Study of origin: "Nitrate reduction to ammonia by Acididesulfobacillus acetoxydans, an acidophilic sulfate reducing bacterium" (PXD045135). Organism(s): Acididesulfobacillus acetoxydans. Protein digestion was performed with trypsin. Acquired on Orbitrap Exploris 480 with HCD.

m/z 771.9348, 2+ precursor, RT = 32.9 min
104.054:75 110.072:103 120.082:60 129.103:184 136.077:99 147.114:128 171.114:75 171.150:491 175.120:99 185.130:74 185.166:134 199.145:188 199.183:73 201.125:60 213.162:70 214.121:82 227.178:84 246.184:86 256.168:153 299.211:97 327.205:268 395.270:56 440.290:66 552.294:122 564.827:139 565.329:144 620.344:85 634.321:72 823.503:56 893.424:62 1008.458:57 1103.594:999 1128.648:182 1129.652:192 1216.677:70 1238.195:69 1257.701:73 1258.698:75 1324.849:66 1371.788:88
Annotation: 175.120 [y1]; 1103.594 [y10]; 552.294 [y10²⁺]; 1216.677 [y11]; 185.130 [b2]; 256.168 [b3]; 327.205 [b4]; 440.290 [b5]; 299.211 [a4]; 214.121 [int AAA]; 120.082 [F immonium]
Call: IAAALPGFVLEQTGR
Reliability: probable
Could also be: none in contention
Modifications: none
Formula: C70H115N19O20
Theoretical neutral mass: 1541.8566 Da
Precursor mass error: -1.0 ppm
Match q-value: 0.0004
Protein match: Cob(I)yrinic acid a,c-diamide adenosyltransferase (DEACI_1920, A0A8S0XBI1)
Observed mass: 1541.855 Da
Stretches of unproven order: I1-A2, P6-G14